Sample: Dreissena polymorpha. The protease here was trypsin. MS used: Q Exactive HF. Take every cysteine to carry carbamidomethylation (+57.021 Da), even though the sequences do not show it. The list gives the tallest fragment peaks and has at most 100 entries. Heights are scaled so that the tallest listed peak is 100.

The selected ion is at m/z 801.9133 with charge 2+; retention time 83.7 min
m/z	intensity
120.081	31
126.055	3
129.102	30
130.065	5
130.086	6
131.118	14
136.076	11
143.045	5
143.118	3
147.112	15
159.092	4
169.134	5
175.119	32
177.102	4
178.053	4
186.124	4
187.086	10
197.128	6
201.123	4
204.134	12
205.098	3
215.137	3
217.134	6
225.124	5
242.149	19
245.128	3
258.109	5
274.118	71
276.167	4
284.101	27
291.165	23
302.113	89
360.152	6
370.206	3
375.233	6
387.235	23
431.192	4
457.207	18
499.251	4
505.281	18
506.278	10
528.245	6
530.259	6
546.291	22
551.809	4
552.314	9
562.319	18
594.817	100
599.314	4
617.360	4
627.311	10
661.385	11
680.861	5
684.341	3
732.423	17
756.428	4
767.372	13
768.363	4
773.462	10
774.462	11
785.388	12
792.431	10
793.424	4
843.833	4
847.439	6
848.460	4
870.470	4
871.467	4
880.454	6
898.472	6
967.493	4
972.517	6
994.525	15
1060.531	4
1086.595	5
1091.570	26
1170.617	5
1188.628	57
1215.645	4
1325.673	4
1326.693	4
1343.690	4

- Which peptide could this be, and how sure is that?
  {"DWIPPFDAVGTISGK": "99%"}

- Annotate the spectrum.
  120.081: imm(F) | 129.102: y1-H2O+ | 130.086: y1-NH3+ | 147.112: y1+ | 159.092: imm(W) | 186.124: y2-H2O+ | 197.128: internal TI-H2O | 201.123: internal IS | 204.134: y2+ | 215.137: internal TI | 217.134: internal PF-CO | 245.128: internal PF | 274.118: a2+ | 284.101: b2-H2O+ | 291.165: y3+ | 302.113: b2+ | 360.152: internal PFD | 431.192: internal PFDA | 457.207: internal PPFD | 528.245: internal PPFDA | 530.259: internal PFDAV | 546.291: y11++ | 562.319: y6+ | 594.817: y12++ | 627.311: internal PPFDAV | 661.385: y7+ | 732.423: y8+ | 847.439: y9+ | 994.525: y10+ | 1091.570: y11+ | 1170.617: y12-H2O+ | 1188.628: y12+

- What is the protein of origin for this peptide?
  VWFD domain-containing protein (DPMN_105036, A0A9D4H8U5), residues 1350 to 1364.

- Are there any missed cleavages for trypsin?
  None.